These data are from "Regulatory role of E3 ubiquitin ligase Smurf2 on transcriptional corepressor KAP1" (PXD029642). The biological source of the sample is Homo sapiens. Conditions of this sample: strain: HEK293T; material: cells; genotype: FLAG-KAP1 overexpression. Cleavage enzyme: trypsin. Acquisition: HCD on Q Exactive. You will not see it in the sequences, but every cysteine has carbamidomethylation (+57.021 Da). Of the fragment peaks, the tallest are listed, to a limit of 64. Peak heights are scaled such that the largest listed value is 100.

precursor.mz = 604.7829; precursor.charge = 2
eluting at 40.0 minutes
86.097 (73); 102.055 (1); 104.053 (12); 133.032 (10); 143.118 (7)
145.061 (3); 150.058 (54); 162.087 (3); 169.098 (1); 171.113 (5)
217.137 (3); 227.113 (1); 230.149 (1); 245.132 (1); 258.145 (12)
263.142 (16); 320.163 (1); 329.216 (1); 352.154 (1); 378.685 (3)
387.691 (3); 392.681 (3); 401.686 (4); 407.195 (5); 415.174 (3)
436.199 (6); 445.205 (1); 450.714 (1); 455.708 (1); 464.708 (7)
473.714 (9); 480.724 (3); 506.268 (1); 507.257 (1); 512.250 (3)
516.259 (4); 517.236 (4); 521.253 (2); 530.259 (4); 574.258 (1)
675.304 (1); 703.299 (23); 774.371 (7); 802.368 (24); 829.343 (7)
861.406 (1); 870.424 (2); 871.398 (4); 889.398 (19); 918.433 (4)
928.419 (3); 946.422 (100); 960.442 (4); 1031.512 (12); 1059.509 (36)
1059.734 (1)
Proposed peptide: SRSGEGEVSGLM (firm)
PTMs: none | Chemical formula: C47H81N15O20S | Intensity explained: 89% | Bond coverage: 7 of 11 | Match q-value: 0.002 | Source protein: Transcription intermediary factor 1-beta (TRIM28, Q13263) | Species: Homo sapiens | Measured neutral mass: 1207.551 Da
Explained peaks:
mz,ion
946.422,b10
86.097,imm L/I
150.058,y1
1059.509,b11
802.368,b8
703.299,b7
889.398,b9
263.142,y2
1031.512,a11
104.053,imm M
258.145,internal-SGL
473.714,b10^2
774.371,a8
464.708,b10-H2O^2
143.118,internal-GL-CO
436.199,b9-H2O^2
407.195,y4
171.113,internal-GL
517.236,b5
401.686,b8^2
871.398,b9-H2O
530.259,b11^2
918.433,a10
145.061,internal-SG
928.419,b10-H2O
392.681,b8-H2O^2
521.253,b11-H2O^2
320.163,y3
574.258,b6
445.205,b9^2
861.406,a9
506.268,y5
102.055,imm E
352.154,b7^2
675.304,a7
245.132,y2-H2O
227.113,b2-NH3